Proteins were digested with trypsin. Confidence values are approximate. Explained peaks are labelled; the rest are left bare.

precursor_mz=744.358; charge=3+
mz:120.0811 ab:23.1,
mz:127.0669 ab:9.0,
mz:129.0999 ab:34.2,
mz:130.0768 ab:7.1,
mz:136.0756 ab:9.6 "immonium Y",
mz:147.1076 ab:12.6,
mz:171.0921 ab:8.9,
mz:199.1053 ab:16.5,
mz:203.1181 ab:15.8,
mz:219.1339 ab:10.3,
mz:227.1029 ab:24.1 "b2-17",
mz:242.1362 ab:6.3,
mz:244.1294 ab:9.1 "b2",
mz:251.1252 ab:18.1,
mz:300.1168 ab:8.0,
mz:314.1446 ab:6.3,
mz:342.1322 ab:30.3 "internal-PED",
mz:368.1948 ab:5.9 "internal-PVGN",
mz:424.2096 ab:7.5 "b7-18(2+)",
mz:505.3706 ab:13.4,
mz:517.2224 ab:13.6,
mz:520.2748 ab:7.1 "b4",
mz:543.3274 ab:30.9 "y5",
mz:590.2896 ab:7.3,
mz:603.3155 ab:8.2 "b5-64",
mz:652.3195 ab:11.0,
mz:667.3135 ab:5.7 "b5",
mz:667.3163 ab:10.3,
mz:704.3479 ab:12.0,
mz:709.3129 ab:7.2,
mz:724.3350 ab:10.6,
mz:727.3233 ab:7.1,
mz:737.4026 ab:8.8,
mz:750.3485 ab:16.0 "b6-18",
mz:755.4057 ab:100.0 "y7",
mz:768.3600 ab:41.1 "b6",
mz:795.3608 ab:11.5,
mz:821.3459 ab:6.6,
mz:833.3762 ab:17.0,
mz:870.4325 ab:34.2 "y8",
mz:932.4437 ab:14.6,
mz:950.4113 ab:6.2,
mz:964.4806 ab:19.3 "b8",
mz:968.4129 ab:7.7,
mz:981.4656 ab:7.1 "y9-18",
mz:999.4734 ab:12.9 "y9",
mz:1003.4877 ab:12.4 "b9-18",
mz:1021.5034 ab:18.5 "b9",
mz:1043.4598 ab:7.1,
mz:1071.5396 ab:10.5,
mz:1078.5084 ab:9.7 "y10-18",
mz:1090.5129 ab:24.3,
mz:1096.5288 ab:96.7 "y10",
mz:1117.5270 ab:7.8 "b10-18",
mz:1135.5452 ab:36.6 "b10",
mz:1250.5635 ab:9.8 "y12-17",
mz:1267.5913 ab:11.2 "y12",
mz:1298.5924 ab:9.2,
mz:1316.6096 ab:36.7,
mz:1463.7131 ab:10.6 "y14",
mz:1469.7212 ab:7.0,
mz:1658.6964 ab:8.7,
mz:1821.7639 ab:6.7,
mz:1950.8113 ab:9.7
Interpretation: KDYIM(+15.99)TPVGNPEDPDGPNKK - near certain
Mods: oxidation on M5
Elemental formula: C96H151N25O34S
Calculated mass: 2230.0576 Da
Explained intensity: 56%
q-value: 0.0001
Order not fixed by the main ion series: K1-D2, Y3-I4, P7-V8, P14-D15, G16-K20
Another precursor seems to contribute: GLPESAVQDGQETR (2+, m/z 743.86): 590.2896 -> y5, 833.3762 -> y7, 932.4437 -> y8, 1090.5129 -> y10, 1316.6096 -> y12